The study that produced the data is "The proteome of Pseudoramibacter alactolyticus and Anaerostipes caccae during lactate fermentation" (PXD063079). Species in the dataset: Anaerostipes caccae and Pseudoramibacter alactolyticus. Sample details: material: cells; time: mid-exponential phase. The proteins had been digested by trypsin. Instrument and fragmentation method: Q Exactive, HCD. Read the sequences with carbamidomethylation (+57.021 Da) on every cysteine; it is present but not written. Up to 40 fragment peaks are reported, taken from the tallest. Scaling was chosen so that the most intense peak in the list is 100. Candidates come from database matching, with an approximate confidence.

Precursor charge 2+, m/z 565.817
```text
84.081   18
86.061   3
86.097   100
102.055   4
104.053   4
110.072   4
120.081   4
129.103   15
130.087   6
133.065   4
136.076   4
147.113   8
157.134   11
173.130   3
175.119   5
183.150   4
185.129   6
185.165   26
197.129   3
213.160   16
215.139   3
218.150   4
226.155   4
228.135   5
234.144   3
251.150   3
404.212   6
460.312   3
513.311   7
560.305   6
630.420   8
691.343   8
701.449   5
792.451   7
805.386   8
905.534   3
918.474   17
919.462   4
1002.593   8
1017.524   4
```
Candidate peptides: {"IVINMGVGEAK": "99%"}
Molecular formula: C49H87N13O15S
Cleavages seen: 7 of 10
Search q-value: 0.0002
Protein: Large ribosomal subunit protein uL5 (rplE, B0MGU9)
Protein's organism: Anaerostipes caccae
Order taken from the database: I1-V2, G6-V7, G8-E9
Peak labels:
- 86.097: imm(L/I)
- 185.165: a2
- 84.081: imm(K-NH3)
- 918.474: y9
- 213.160: b2
- 129.103: y1-H2O
- 805.386: y8
- 691.343: y7
- 147.113: y1
- 560.305: y6
- 404.212: y4
- 130.087: y1-NH3
- 228.135: internal-IN
- 104.053: imm(M)
- 102.055: imm(E)
- 218.150: y2